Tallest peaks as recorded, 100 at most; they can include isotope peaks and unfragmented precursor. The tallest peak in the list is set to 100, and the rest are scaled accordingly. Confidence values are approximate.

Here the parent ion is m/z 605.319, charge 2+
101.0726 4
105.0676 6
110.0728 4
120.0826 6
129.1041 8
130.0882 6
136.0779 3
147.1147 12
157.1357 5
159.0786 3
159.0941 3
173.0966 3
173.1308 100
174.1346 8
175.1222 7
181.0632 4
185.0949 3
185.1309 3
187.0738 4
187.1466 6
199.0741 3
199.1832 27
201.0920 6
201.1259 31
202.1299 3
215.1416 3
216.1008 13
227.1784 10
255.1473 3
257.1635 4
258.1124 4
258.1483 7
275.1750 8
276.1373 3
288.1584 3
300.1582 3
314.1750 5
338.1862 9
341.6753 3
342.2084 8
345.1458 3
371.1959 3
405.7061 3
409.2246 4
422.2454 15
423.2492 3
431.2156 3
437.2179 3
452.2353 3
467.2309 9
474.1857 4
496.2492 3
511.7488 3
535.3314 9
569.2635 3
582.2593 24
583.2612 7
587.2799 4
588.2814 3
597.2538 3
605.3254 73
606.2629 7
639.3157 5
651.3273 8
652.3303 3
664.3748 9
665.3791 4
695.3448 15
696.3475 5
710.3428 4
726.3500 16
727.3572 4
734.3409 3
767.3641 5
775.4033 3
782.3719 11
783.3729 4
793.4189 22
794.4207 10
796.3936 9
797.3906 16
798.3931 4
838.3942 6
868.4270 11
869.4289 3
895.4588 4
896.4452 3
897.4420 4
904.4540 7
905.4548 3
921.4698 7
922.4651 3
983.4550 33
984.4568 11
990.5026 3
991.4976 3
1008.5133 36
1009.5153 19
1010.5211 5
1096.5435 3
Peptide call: LLDAASTEFSR [99%]
Modifications: none
Chemical formula: C52H84N14O19
Matched intensity: 21%
Cleavages seen: 8 of 10
Protein match: TetR family transcriptional regulator (RAK27_01390, A0AAW9K1M7)
Position in protein: 17-27
Precursor neutral mass: 1208.623 Da
Order not fixed by the main ion series: T7-E8, F9-S10
Interpreted peaks: 983.4550 is y9; 199.1832 is a2; 797.3906 is y7; 726.3500 is y6; 984.4568 is y9 iso1; 868.4270 is y8; 227.1784 is b2; 342.2084 is b3; 175.1222 is y1; 120.0826 is immonium F; 639.3157 is y5; 798.3931 is y7 iso1; 409.2246 is y3; 258.1124 is int(DAA); 727.3572 is y6 iso1; 1096.5435 is y10; 371.1959 is int(LDAA); 869.4289 is y8 iso1; 300.1582 is int(LDA); 345.1458 is int(DAAS)
Probable second peptide in the scan: SLSQEELFQK, 2+, precursor 604.81. Ions: 147.1147 is y1; 201.1259 is b2; 275.1750 is y2; 288.1584 is b3; 422.2454 is y3; 535.3314 is y4; 664.3748 is y5; 793.4189 is y6; 1008.5133 is y8

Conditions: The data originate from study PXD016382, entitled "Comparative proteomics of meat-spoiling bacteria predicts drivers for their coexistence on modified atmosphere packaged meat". Five meat-spoiling bacteria (Brochothrix thermosphacta and four lactic acid bacteria of the genera Carnobacterium and Leuconostoc) were grown in a meat simulation medium under constant aeration with air, 100% N2, 30% CO2/70% O2 or 30% CO2/70% N2. The study asks how oxygen and carbon dioxide reshape each species' proteome, using label-free quantitative proteomics of exponential-phase cells from triplicate cultures. Recorded for this sample: material: bacterial cells; medium: meat simulation medium; time: exponential growth phase. enzyme=trypsin. Fragmentation was carried out by HCD, with Q Exactive HF-X as the instrument.